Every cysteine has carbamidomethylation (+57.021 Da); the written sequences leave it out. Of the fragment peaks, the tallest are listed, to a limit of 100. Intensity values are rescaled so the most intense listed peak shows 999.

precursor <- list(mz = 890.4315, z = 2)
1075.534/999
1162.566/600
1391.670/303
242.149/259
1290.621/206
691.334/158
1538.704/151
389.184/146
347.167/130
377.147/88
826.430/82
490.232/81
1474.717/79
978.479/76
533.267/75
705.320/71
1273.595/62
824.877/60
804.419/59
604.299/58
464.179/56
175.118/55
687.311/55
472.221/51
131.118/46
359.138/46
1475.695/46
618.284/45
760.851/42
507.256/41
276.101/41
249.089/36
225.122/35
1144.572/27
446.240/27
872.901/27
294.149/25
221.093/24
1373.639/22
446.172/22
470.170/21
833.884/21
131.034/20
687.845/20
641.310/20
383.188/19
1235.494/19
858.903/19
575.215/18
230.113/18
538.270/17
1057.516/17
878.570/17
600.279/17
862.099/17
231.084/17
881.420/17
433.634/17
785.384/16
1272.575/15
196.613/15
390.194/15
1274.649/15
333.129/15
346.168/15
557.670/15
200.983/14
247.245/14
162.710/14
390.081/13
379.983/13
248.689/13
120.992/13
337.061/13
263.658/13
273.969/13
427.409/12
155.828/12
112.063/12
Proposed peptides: {"IQM(ox)TQSPSSLSASVGDR": 0.99}
Modifications: oxidation on M3; Stretches of unproven order: S13-V14, G15-D16
Ions assigned:
* 175.118 = y1
* 221.093 = int. M(ox)T-CO
* 225.122 = b2-NH3
* 230.113 = int. TQ
* 242.149 = b2
* 249.089 = int. M(ox)T
* 276.101 = int. QM(ox)
* 347.167 = y3
* 359.138 = int. QM(ox)T-H2O
* 377.147 = int. QM(ox)T
* 389.184 = b3
* 464.179 = int. M(ox)TQS
* 472.221 = b4-H2O
* 490.232 = b4
* 533.267 = y5
* 538.270 = y11++
* 600.279 = b5-H2O
* 604.299 = y6
* 618.284 = b5
* 687.311 = b6-H2O
* 691.334 = y7
* 705.320 = b6
* 760.851 = y15-H2O++
* 804.419 = y8
* 824.877 = y16-H2O++
* 833.884 = y16++
* 881.420 = p-H2O++
* 978.479 = y10
* 1057.516 = y11-H2O
* 1075.534 = y11
* 1162.566 = y12
* 1273.595 = y13-NH3
* 1290.621 = y13
* 1391.670 = y14
* 1474.717 = y15-CH4SO
* 1538.704 = y15

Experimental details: This sample is of Homo sapiens origin. Fragmentation | HCD.